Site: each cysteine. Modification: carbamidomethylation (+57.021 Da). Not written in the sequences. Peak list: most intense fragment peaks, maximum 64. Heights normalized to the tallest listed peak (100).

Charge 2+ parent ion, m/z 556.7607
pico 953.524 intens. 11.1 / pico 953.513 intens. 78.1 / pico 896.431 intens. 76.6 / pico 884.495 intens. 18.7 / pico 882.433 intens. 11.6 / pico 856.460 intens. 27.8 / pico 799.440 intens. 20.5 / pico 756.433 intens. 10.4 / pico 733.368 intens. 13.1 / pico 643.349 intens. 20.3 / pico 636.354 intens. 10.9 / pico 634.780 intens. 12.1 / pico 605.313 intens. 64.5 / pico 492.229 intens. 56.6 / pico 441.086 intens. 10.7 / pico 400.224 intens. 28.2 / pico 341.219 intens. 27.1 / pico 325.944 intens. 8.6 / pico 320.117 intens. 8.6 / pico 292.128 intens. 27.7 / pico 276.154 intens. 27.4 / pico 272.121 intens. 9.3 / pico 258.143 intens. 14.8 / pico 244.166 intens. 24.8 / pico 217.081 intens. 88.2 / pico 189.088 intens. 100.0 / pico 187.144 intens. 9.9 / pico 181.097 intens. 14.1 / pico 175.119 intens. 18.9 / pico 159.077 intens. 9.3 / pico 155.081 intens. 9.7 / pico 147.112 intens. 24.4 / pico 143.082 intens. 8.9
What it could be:
* SEYQISEEK - 0.99
Mods: none | Elemental formula: C47H73N11O20 | Precursor error: +3.2 ppm | Explained intensity: 55% | Backbone bonds with an ion: 6 of 8 | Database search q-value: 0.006 | Protein's organism: Caenorhabditis elegans
Fragment ions:
ion	m/z
y1	147.112
y2	276.154
y4	492.229
y5	605.313
y6	733.368
y7	896.431
b2	217.081
y2-H2O	258.143
a2	189.088
internal YQ	292.128

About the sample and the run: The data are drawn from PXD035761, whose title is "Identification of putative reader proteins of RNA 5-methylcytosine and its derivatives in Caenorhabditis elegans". The biological source of the sample is Caenorhabditis elegans. Conditions of this sample: material: whole worm lysate, RNA bait pulldown; time: gravid adult; medium: NGM plates with E. coli HB101. Digestion of the proteins employed trypsin. MS instrument: Q Exactive. Note that fragments of known charge are reported as if singly charged.